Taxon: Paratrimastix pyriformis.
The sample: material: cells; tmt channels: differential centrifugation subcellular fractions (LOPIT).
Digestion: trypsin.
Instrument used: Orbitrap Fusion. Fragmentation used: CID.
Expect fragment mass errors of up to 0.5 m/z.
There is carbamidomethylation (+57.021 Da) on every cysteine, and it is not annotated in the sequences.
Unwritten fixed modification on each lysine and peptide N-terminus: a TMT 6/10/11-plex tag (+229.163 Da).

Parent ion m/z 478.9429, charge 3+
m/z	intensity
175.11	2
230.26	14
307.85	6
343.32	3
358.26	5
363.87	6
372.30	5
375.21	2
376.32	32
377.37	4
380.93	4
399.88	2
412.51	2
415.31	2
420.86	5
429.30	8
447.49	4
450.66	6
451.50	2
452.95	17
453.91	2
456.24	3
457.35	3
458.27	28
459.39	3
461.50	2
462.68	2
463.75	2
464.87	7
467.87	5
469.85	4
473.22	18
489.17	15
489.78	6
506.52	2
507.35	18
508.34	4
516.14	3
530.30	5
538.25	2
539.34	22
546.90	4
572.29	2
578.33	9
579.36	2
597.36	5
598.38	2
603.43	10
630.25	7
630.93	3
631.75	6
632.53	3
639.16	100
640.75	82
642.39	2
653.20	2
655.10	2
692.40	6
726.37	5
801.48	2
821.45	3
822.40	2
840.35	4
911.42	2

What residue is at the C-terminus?
Lysine, written K.

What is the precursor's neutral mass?
1433.807 Da, where the mass equals 3 times (m/z − 1.00728).

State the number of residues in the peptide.
Length: 8 residues.

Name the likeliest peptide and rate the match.
* LDRENAMK (confident, 99%)

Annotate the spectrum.
376.32 y1 | 507.35 y2 | 578.33 y3 | 692.40 y4 | 821.45 y5 | 546.90 y7++ | 343.32 b1 | 458.27 b2 | 372.30 b4++ | 429.30 b5++ | 464.87 b6++ | 530.30 b7++ | 358.26 y1-H2O | 597.36 b3-NH3 | 726.37 b4-NH3 | 489.17 y6++ or y2-H2O | 473.22 p-H2O+++ | 377.37 y1 13C | 459.39 b2 13C | 508.34 y2 13C | 579.36 y3 13C | 598.38 b3-NH3 13C | 822.40 y5 13C

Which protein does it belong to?
Trafficking protein particle complex subunit 8 (PAPYR_5739, A0ABQ8UJE2), residues 140 to 147.

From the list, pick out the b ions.
b1, b2, b4, b5, b6 and b7.